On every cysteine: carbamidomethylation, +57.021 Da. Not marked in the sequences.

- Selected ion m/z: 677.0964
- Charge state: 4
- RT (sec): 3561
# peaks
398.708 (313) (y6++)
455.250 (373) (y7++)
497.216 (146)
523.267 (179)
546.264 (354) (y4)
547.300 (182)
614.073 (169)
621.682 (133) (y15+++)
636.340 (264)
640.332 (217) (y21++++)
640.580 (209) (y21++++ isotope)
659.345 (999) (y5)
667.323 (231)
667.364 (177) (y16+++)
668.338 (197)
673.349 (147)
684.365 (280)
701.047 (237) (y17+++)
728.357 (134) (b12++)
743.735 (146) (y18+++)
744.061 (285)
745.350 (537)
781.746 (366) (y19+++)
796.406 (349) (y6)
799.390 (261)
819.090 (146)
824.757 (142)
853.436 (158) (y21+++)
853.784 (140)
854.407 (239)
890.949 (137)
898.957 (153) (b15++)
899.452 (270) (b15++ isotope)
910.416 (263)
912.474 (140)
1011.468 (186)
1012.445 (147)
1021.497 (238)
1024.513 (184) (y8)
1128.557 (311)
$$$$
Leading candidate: FSQNQTHLDRDILLDIHLNEQR
Confidence: 99%
Chemical formula: C116H185N37O38; Bonds covered: 12 of 21; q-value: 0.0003; Measured neutral mass: 2704.356 Da

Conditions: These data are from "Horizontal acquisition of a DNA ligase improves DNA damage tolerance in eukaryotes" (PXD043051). Organism: Adineta vaga. Conditions of this sample: material: whole animal soluble protein extract. The digesting enzyme was trypsin. MS/MS acquired on timsTOF Pro.